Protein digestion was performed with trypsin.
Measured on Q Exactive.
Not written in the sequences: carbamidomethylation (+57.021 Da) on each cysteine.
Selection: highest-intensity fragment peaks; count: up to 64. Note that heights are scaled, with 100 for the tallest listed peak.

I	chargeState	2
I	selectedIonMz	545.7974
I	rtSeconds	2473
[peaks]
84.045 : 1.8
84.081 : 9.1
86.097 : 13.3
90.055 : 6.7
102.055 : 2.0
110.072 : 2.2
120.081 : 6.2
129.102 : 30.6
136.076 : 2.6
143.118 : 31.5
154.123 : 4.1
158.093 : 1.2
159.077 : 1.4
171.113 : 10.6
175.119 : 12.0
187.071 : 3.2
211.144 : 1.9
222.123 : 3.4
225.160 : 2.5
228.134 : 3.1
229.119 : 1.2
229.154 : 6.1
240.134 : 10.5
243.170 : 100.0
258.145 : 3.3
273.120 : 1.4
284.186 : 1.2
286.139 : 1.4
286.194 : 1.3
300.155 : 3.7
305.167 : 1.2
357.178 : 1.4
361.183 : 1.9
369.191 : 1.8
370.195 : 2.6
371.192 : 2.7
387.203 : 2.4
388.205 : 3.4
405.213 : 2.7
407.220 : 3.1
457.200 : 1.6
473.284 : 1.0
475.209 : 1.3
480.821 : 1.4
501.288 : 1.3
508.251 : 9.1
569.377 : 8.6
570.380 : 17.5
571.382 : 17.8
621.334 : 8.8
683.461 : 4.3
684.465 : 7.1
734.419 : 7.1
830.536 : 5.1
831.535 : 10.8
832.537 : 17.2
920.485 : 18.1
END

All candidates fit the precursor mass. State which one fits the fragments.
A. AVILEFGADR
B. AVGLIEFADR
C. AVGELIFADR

Answer: C
Per candidate, the matched b and y ions number 4 for A, 6 for B and 9 for C.

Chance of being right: 99%
Ions assigned: {"y1": 175.119, "y3": 361.183, "y4": 508.251, "y5": 621.334, "y6": 734.419, "y8": 920.485, "b2": 171.113, "b3": 228.134, "b4": 357.178, "y1-NH3": 158.093, "y2-NH3": 273.120, "a2": 143.118, "int(VGE)": 286.139, "int(GEL)": 300.155, "immonium E-H2O": 84.045, "immonium L/I": 86.097, "immonium E": 102.055, "immonium F": 120.081}